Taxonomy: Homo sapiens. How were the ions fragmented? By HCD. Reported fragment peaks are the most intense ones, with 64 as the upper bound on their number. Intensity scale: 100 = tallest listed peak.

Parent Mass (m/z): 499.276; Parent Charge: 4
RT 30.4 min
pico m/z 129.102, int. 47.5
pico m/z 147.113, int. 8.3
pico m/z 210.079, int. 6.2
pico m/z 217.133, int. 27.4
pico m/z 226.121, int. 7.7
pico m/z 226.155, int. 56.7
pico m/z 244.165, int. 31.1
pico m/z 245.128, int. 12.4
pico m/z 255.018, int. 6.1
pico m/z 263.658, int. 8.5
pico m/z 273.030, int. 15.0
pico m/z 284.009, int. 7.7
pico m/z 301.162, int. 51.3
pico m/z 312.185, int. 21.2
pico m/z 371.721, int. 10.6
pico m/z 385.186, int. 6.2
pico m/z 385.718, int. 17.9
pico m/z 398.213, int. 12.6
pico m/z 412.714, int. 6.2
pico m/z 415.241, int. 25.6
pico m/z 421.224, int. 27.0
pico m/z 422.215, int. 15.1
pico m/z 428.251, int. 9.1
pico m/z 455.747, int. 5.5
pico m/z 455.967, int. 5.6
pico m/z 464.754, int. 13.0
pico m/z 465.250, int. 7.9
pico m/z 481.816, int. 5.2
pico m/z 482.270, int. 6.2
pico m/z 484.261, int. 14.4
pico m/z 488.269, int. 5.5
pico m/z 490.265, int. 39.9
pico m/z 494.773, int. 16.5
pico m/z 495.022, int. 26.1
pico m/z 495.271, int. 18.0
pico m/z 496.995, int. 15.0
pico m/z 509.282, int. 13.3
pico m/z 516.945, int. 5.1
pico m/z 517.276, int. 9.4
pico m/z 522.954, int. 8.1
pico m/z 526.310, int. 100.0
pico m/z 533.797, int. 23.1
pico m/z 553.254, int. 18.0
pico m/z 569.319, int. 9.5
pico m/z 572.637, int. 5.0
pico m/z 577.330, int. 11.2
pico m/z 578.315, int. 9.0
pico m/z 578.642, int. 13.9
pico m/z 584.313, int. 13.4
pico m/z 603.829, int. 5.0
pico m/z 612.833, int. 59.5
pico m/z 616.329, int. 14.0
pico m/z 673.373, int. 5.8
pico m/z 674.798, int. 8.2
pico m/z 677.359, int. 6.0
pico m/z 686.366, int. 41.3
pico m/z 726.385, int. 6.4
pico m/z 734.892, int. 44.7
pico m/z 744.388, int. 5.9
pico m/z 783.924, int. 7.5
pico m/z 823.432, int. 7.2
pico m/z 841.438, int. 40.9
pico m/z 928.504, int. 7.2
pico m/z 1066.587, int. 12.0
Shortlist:
  RSGPKPFSAPKPQTSPSPK | 99%
Species: Homo sapiens
Fragment annotation:
147.113,y1
244.165,y2
428.251,y4
616.329,y6
744.388,y7
841.438,y8
421.224,y8^2
1066.587,y10
533.797,y10^2
569.319,y11^2
612.833,y12^2
686.366,y13^2
734.892,y14^2
490.265,y14^3
301.162,b3
398.213,b4
526.310,b5
263.658,b5^2
312.185,b6^2
385.718,b7^2
928.504,b9
464.754,b9^2
577.330,b11^2
783.924,b15^2
522.954,b15^3
584.313,b17^3
129.102,y1-H2O
226.155,y2-H2O
726.385,y7-H2O
823.432,y8-H2O
412.714,y8-NH3^2
603.829,y12-H2O^2
677.359,y13-H2O^2
509.282,b5-NH3
455.747,b9-H2O^2
494.773,precursor-H2O^4
495.022,precursor-NH3^4
217.133,int(PF-CO)
245.128,int(PF)
495.271,precursor-NH3^4 13C